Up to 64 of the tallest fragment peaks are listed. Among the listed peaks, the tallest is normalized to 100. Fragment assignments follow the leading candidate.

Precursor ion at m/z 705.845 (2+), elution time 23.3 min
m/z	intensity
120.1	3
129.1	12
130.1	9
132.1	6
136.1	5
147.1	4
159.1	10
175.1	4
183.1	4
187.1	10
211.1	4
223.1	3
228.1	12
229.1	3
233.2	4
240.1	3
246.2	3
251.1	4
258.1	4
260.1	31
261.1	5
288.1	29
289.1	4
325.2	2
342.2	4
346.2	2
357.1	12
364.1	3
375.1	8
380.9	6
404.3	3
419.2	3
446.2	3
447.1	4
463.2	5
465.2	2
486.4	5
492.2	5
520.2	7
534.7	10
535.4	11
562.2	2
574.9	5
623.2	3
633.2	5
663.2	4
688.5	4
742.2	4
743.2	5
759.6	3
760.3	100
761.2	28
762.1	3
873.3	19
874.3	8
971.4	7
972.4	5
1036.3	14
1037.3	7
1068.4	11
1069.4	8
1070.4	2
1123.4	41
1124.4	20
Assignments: 175.1 [y1 +R] | 463.2 [y3 +C(cam)Q] | 562.2 [y4 +V] | 663.2 [y5 +T] | 760.3 [y6 +P] | 873.3 [y7 +L] | 1036.3 [y8 +Y] | 1123.4 [y9 +S] | 288.1 [b2 +TW] | 375.1 [b3 +S] | 742.2 [y6-H2O] | 743.2 [y6-NH3] | 357.1 [b3-H2O] | 520.2 [b4-H2O] | 633.2 [b5-H2O] | 260.1 [a2] | 623.2 [a5] | 136.1 [imm. Y] | 159.1 [imm. W] | 761.2 [y6 iso1] | 874.3 [y7 iso1] | 1037.3 [y8 iso1] | 1124.4 [y9 iso1]
Peptide: TWSYLPTVC(cam)QR, 99%
Modified residues: carbamidomethylation on C9; Calculated monoisotopic mass: 1409.6762 Da; Share of listed intensity explained: 64%; Bond coverage: 8 of 10; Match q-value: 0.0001; Precursor neutral mass: 1409.675 Da; Residues whose order the peaks leave open: T1-W2, C9-Q10

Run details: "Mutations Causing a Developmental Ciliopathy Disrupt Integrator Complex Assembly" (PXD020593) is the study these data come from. Species listed for the study: Drosophila melanogaster and Homo sapiens. Sample details: strain: S2. Protein cleavage by trypsin. The instrument in this experiment was Orbitrap Fusion. Fragment masses are of low resolution, good to about 0.5 m/z.